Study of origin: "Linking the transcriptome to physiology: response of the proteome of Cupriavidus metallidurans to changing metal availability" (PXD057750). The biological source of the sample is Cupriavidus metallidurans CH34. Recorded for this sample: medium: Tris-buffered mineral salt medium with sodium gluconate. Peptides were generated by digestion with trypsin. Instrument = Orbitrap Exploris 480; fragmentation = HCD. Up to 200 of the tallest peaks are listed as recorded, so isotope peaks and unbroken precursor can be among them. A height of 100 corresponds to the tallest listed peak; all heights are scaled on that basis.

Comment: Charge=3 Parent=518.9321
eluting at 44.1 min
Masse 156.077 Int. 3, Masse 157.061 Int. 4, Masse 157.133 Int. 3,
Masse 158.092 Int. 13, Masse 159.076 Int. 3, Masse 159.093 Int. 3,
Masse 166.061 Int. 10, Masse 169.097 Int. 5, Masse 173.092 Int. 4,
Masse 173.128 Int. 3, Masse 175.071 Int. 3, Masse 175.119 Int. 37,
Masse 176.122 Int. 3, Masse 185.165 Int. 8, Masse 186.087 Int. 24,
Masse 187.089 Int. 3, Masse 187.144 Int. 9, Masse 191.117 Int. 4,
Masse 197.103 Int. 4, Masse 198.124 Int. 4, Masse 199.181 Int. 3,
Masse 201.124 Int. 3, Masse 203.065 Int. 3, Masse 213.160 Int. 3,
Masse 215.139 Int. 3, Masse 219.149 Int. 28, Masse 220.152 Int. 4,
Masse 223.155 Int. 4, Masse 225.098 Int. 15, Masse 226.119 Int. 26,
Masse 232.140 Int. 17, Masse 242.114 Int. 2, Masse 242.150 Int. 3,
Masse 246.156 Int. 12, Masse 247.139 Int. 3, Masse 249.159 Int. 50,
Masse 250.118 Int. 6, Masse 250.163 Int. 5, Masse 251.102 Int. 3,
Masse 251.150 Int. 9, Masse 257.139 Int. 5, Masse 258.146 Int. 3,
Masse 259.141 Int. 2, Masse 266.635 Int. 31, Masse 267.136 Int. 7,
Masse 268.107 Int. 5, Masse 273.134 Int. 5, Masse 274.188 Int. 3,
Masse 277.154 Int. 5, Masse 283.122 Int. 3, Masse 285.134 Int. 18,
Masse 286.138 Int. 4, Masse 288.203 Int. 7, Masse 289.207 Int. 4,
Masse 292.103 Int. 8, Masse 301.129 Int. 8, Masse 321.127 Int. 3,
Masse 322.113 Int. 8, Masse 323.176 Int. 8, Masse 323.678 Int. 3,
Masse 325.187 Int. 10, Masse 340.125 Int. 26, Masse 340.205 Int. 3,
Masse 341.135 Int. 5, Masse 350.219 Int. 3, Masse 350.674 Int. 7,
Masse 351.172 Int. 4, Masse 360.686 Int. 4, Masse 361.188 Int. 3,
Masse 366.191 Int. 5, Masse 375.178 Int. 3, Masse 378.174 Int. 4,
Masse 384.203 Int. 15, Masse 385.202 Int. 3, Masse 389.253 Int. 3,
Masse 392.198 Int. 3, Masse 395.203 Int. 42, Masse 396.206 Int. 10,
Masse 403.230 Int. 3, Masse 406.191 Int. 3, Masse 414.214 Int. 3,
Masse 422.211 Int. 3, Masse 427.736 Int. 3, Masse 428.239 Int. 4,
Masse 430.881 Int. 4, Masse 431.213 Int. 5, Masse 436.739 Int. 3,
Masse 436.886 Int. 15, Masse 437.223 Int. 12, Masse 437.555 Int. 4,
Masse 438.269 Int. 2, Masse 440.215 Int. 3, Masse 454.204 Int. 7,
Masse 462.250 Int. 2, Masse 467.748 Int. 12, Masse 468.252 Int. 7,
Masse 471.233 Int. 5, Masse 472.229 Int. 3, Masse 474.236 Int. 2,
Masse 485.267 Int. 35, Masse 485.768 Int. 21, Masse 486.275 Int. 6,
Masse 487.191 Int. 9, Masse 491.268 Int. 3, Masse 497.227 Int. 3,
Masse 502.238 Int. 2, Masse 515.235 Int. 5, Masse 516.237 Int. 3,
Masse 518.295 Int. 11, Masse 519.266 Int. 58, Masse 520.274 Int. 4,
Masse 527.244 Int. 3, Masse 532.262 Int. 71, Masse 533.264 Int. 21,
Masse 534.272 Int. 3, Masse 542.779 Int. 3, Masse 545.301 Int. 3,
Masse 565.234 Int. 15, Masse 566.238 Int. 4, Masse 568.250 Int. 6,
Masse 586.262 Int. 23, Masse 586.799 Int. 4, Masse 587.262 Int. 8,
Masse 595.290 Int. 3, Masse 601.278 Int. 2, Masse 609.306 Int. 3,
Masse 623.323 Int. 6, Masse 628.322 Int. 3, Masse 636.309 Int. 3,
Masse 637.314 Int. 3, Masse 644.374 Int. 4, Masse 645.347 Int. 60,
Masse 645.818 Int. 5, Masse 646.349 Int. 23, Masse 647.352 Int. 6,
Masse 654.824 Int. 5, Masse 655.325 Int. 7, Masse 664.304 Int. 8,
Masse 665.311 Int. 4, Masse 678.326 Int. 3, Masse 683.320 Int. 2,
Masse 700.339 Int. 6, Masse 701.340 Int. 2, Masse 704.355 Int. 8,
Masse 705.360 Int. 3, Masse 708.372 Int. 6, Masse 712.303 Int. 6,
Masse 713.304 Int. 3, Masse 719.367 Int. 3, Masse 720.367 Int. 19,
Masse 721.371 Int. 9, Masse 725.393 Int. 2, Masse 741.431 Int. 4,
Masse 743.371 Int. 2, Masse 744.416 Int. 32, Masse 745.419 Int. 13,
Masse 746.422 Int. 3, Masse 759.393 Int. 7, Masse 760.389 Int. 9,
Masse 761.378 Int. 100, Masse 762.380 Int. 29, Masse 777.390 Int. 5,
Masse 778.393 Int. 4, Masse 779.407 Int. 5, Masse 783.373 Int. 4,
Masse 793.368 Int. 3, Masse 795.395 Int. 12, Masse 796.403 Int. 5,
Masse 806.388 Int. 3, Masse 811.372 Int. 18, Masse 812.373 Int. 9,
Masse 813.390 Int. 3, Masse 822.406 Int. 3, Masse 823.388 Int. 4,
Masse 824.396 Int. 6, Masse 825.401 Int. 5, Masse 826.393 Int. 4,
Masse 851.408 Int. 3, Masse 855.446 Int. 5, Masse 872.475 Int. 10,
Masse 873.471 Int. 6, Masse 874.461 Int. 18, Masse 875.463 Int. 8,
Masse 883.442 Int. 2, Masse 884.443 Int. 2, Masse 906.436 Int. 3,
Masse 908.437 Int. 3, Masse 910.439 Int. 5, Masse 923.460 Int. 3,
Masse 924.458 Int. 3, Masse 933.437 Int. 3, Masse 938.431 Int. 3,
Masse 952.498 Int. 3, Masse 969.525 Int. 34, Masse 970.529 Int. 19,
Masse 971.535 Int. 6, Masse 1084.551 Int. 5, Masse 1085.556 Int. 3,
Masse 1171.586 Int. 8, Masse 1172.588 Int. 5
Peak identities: 532.262 y4; 645.347 y5; 395.203 y3; 175.119 y1; 485.267 y8^2+; 969.525 y8; 744.416 y6; 266.635 y4^2+; 219.149 a2; 226.119 PQ internal; 340.125 HSD internal; 586.262 b5; 646.349 y5 iso1; 485.768 y8^2+ iso1; 533.264 y4 iso1; 970.529 y8 iso1; 811.372 b7; 285.134 FH internal; 232.140 y2; 225.098 HS internal; 384.203 b3; 436.886 y11^3+; 158.092 y1-NH3; 745.419 y6 iso1; 437.223 y11^3+ iso1; 872.475 y7; 325.187 PQV internal; 396.206 y3 iso1; 487.191 FHSD internal; 251.150 LH internal; 812.373 b7 iso1; 185.165 VL-CO internal; 301.129 HY internal; 587.262 b5 iso1; 323.176 y5^2+; 1171.586 y10; 322.113 HSD-H2O internal; 267.136 y4^2+ iso1; 655.325 y11^2+ iso1; 568.250 b5-H2O; 971.535 y8 iso2; 647.352 y5 iso2; 366.191 b3-H2O; 257.139 FH-CO internal; 273.134 HY-CO internal; 910.439 b8; 1084.551 y9; 654.824 y11^2+; 515.235 y4-NH3; 855.446 y7-NH3; 1172.588 y10 iso1; 471.233 b4; 645.818 y11-H2O^2+; 437.555 y11^3+ iso2; 198.124 PQ-CO internal; 378.174 y3-NH3; 220.152 a2 iso1; 223.155 LH-CO internal; 197.103 HS-CO internal; 783.373 a7; 286.138 FH internal iso1; 406.191 b7^2+; 628.322 y5-NH3; 176.122 y1 iso1; 534.272 y4 iso2; 203.065 SD internal; 1085.556 y9 iso1; 175.071 SD-CO internal; 414.214 LHY internal; 793.368 b7-H2O; 746.422 y6 iso2; 436.739 y7^2+; 213.160 VL internal; 542.779 y9^2+; 516.237 y4-NH3 iso1; 350.219 VLH internal; 440.215 DPQV internal; 952.498 y8-NH3; 323.678 y5^2+ iso1; 683.320 b6; 438.269 PQVL internal
Candidate sequences:
#1 VFHSDPQVLHYGR	almost certain
Modifications: none | Monoisotopic mass: 1553.7739 Da | Bonds covered: 11 of 12 | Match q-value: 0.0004 | Order not shown by the fragments: V1-F2